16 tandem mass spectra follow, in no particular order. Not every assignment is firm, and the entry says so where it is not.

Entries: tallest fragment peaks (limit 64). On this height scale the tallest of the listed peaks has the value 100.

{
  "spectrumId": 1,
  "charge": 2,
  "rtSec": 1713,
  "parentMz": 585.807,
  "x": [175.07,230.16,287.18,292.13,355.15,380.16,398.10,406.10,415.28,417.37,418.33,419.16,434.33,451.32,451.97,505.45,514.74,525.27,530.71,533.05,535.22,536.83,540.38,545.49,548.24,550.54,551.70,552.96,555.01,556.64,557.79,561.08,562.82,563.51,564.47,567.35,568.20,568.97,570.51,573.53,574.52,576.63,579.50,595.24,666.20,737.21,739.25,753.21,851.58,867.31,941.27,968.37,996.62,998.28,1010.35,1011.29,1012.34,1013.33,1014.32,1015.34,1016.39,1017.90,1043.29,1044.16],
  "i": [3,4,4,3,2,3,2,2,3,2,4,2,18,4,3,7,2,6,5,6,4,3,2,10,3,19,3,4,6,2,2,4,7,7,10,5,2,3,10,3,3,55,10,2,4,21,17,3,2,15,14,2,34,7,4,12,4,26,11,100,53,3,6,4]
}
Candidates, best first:
#1 (+304.21)-EAAYQER (85%)
#2 none of these (15%)
Share of listed intensity explained: 21% | Cleavages seen: 6 of 6 | Residues the ladder does not order: none
Annotation: 175.07 = y1+ | 287.18 = y2-NH3+ | 415.28 = y3-NH3+ | 434.33 = b1+ | 505.45 = b2+ | 595.24 = y4+ | 737.21 = y6+ | 739.25 = b4+ | 867.31 = b5+ | 996.62 = b6+

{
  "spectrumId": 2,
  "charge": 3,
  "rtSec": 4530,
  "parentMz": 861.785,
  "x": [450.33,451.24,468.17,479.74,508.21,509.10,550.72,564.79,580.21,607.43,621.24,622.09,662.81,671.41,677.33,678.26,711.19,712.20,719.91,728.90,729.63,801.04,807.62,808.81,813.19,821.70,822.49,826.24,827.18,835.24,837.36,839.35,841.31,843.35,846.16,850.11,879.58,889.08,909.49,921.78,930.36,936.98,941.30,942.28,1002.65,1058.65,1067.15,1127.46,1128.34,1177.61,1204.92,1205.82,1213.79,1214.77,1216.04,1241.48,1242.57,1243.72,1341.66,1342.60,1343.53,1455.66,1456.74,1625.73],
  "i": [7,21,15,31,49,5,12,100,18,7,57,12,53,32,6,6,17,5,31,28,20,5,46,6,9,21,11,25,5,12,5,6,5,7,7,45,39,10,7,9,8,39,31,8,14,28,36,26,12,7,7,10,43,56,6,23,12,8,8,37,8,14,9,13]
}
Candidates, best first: not identified

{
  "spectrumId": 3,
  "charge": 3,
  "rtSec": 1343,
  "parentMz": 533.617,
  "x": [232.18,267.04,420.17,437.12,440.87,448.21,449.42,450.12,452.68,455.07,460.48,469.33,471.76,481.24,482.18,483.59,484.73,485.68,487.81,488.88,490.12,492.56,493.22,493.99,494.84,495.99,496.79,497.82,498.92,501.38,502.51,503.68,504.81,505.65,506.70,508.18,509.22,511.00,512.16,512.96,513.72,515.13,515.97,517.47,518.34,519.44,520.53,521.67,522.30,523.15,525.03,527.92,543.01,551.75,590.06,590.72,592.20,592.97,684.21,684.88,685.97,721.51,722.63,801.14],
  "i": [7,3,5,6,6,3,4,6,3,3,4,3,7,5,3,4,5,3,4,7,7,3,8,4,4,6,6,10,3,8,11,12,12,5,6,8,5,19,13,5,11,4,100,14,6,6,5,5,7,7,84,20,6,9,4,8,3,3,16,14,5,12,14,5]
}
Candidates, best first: none found

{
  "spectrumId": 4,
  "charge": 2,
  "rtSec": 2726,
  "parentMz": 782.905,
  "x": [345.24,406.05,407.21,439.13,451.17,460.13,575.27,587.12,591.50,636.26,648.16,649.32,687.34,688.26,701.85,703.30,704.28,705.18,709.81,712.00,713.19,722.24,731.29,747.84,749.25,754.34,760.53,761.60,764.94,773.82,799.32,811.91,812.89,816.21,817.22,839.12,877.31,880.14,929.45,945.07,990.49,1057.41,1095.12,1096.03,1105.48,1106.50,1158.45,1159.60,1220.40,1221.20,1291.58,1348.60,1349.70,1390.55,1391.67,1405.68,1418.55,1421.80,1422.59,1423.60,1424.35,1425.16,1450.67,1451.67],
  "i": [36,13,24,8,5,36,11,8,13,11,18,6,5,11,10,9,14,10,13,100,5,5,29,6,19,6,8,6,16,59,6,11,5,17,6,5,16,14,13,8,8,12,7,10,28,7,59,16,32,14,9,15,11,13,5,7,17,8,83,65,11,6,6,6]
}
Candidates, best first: unassigned

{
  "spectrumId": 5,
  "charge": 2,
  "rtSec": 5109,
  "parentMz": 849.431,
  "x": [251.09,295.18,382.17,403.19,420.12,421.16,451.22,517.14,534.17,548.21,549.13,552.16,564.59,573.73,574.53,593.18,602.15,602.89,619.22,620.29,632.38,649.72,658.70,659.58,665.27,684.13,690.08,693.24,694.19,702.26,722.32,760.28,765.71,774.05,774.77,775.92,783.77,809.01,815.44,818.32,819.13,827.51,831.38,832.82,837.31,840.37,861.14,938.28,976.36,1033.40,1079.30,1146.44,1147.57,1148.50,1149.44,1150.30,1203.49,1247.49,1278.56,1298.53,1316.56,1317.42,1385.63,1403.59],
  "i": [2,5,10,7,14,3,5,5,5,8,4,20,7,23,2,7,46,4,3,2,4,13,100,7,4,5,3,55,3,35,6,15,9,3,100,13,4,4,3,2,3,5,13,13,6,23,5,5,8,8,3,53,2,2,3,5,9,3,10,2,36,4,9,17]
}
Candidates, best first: unidentified

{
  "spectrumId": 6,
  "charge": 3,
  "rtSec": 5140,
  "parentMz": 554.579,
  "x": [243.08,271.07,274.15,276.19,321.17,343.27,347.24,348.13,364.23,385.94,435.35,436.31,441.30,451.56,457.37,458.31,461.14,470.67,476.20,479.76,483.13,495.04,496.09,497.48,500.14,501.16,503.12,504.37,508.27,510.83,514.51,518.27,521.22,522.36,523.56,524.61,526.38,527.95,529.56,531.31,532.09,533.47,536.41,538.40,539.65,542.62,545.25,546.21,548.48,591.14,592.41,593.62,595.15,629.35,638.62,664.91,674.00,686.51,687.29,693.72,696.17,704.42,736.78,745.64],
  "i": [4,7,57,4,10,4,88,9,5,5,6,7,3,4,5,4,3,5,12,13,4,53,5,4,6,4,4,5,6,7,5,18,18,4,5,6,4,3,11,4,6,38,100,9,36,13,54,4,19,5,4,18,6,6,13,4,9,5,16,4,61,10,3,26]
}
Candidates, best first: none found

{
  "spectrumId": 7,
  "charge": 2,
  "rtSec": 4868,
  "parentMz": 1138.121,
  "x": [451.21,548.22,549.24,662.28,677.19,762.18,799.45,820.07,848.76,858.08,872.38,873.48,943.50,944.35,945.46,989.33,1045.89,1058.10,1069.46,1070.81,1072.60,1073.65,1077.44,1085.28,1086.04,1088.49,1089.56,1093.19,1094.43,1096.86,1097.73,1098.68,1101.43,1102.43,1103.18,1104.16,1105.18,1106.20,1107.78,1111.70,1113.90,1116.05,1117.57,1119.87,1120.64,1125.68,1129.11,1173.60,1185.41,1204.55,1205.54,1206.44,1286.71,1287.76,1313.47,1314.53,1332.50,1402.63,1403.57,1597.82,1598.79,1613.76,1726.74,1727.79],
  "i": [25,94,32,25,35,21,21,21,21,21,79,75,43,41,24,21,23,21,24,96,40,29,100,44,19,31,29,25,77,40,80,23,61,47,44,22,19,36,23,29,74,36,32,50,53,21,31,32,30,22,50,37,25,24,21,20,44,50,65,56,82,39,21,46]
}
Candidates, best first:
#1 (+304.21)-DDMSYRRISAVEPK(+304.21) (40%)
#2 none of these (60%)
Annotation: 451.21 = y1+ | 548.22 = y2+ | 549.24 = y2+ M+1 | 677.19 = y3+ | 762.18 = y10++ | 1072.60 = b6+ | 1073.65 = b6+ M+1 | 1129.11 = precursor-H2O++ | 1598.79 = b11+ | 1727.79 = b12+

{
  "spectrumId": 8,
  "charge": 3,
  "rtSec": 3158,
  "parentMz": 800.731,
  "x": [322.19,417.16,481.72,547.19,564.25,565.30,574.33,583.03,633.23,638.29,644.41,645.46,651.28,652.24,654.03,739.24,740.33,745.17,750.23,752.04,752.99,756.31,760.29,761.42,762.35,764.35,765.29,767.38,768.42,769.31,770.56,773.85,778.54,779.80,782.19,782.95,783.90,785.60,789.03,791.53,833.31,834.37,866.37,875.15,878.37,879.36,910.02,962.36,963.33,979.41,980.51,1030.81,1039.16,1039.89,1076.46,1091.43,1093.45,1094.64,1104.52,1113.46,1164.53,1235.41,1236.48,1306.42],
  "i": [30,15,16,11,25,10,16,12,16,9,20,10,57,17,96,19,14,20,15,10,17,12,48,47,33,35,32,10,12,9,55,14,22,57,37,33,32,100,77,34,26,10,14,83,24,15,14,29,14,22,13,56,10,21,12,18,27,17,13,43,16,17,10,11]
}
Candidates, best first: not identified

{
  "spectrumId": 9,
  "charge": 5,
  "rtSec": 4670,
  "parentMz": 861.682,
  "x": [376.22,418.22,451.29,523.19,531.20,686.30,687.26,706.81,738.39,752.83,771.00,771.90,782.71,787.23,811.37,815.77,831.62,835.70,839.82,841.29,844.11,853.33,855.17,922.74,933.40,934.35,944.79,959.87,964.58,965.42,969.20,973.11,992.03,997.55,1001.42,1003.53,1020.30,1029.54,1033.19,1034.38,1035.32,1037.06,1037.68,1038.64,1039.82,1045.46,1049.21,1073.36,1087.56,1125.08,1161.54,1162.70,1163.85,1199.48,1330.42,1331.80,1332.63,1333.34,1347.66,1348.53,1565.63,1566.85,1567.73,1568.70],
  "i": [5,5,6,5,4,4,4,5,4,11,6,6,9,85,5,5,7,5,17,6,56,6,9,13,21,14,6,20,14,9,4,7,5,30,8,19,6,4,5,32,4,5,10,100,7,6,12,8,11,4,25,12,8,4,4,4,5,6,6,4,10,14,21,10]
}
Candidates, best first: no confident match

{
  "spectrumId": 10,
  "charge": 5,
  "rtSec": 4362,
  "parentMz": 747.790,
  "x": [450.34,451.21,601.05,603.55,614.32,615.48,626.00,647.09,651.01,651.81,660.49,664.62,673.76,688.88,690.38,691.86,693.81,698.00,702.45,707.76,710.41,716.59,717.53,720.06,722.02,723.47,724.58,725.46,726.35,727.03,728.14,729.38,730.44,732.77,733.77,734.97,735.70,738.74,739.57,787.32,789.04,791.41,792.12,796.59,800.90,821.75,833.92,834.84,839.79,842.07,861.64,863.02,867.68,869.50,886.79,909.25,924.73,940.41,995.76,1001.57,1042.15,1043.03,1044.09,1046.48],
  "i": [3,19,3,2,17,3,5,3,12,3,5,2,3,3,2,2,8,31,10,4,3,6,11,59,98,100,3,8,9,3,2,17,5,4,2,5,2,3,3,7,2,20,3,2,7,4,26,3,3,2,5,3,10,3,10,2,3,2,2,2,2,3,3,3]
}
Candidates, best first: unassigned

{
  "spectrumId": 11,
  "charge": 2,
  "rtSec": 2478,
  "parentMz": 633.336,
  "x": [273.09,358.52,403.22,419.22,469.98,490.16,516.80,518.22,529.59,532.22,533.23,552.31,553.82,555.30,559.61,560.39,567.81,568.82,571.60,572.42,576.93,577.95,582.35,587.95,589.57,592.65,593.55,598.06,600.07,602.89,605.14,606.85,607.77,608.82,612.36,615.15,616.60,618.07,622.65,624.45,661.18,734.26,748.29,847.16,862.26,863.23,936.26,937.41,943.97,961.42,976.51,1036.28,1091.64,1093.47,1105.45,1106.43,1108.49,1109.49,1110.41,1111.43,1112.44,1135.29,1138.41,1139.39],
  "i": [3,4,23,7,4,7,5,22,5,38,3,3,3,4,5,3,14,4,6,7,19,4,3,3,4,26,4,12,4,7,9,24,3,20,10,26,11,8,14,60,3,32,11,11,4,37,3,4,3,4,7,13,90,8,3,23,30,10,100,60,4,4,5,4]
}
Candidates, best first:
#1 (+304.21)-NVSEELDR (95%)
Share of listed intensity explained: 40% | Cleavages seen: 7 of 7 | Residues the ladder does not order: none
Annotation: 273.09 = y2-NH3+ | 403.22 = y3+ | 419.22 = b1+ | 490.16 = a2+ | 518.22 = b2+ | 532.22 = y4+ | 533.23 = y4+ M+1 | 605.14 = b3+ | 624.45 = precursor-H2O++ | 661.18 = y5+ | 734.26 = b4+ | 748.29 = y6+ | 847.16 = y7+ | 863.23 = b5+ | 976.51 = b6+ | 1091.64 = b7+

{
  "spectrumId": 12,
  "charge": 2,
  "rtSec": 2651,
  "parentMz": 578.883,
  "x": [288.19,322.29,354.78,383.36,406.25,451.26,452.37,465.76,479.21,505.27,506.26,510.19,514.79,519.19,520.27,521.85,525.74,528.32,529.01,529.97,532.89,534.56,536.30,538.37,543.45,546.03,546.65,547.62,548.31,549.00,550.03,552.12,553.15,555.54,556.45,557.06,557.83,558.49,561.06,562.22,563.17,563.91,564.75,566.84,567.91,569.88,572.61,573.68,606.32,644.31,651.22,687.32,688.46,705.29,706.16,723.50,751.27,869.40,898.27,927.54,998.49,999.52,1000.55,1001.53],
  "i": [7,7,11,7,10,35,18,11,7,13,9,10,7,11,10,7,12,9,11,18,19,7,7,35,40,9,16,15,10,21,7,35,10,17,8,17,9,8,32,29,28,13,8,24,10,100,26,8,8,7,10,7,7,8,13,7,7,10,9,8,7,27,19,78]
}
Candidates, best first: no reliable match

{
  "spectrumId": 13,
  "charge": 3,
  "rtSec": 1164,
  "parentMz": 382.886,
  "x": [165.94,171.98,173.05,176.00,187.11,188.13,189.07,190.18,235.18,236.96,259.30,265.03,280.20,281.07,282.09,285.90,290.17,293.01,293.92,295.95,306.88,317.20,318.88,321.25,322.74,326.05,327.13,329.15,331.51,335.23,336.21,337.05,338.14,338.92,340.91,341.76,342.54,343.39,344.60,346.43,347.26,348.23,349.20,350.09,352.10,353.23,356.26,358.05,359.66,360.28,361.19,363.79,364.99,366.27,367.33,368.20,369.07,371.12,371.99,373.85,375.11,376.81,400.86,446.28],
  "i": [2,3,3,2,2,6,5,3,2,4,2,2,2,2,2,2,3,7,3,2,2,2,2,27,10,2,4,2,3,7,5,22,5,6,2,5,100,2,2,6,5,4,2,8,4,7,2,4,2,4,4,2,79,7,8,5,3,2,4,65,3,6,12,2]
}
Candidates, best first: not identified

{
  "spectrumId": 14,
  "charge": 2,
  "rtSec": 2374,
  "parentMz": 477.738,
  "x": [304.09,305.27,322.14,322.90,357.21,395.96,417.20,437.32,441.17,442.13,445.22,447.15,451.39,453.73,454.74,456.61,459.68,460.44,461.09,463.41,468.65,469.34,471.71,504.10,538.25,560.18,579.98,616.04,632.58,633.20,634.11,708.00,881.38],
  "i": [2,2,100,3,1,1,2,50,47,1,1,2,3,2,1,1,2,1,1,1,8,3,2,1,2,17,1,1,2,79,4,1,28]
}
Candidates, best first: unassigned

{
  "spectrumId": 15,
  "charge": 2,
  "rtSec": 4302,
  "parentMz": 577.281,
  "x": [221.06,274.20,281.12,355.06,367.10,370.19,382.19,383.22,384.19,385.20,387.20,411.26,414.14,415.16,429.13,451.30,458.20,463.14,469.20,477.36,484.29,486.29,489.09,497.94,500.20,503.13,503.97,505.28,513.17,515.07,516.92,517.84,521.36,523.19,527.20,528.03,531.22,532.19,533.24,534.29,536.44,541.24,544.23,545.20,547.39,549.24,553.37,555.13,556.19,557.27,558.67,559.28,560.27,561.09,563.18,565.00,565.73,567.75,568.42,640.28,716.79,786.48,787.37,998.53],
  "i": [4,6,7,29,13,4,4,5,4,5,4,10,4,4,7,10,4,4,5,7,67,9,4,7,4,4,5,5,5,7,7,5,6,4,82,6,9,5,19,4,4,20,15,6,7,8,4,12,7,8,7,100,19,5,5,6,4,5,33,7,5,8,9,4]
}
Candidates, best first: no reliable match

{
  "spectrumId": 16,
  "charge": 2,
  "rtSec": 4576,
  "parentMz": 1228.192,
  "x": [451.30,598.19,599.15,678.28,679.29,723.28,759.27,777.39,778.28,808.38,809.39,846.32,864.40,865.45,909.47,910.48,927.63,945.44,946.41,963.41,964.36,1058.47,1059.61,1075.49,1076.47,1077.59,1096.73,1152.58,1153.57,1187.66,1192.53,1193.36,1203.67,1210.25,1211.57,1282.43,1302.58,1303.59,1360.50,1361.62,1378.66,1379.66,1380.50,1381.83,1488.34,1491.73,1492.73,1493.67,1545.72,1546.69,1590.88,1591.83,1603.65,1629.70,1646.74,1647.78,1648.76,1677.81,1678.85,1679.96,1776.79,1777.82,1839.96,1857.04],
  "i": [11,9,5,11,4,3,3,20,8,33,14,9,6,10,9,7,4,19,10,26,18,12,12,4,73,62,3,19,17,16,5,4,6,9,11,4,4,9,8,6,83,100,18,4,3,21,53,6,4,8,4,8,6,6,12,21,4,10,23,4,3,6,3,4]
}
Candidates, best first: none found

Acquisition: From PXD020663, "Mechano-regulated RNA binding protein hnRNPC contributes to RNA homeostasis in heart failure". In terms of species, the sample is from Homo sapiens. FASP tryptic digestion, TMTpro 16-plex or TMT 10-plex labelling, basic reversed-phase prefractionation into 10 concatenated fractions, nanoLC on C18 Orbitrap Fusion Lumos, data-dependent SPS-MS3 reporter quantitation. The protease used was trypsin. Precursors were fragmented using CID; instrument: Orbitrap Fusion Lumos. Fragment tolerance: 0.5 m/z.